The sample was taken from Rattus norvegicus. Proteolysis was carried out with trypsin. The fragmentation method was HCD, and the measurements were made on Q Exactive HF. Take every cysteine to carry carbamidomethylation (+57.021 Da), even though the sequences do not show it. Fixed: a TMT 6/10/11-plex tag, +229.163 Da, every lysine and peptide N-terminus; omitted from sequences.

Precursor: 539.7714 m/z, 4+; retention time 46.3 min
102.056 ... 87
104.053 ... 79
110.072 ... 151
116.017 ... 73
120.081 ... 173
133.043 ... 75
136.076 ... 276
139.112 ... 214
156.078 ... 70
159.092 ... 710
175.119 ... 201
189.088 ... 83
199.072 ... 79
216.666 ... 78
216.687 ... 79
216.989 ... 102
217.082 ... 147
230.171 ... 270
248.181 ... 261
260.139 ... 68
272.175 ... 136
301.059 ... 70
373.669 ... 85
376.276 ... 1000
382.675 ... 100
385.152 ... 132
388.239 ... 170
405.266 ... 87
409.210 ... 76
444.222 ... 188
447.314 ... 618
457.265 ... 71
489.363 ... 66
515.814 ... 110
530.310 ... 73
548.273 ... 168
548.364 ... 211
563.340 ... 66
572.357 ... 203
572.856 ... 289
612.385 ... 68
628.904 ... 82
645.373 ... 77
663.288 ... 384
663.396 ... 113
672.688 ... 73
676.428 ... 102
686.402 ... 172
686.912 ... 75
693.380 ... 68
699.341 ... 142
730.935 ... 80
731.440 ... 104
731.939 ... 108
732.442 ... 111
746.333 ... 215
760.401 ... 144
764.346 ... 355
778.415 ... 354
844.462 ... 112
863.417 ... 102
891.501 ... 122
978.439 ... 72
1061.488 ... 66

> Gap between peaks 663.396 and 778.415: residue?
Gap of 115.019 observed, consistent with residue mass 115.027 for aspartate (D).

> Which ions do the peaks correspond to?
y(1) +K at 376.276 | y(2) +A at 447.314 | y(3) +T at 548.364 | y(4) +D at 663.396 | y(5) +D at 778.415 | y(6) +L at 891.501 | b(2) +SA at 388.239 | b(3) +C at 548.273 | b(4) +D at 663.288 | b(5) +T at 764.346 | b(6) +V at 863.417 | b(7) +D at 978.439 | y(4)-H2O at 645.373 | y(5)-H2O at 760.401 | b(5)-H2O at 746.333 | b(8)-H2O at 1061.488 | int(DT-CO) at 189.088 | int(DT-H2O) at 199.072 | int(DT) at 217.082 | immonium C(cam) at 133.043 | immonium W at 159.092 | cleaved tag at 230.171

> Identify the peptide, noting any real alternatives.
SACDTVDTWLDDTAK
Match confidence: secure, 99%
Competing matches: none

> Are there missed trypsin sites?
Missed cleavages: none.

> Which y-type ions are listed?
y1, y2, y3, y4, y5 and y6.

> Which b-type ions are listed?
b2, b3, b4, b5, b6 and b7.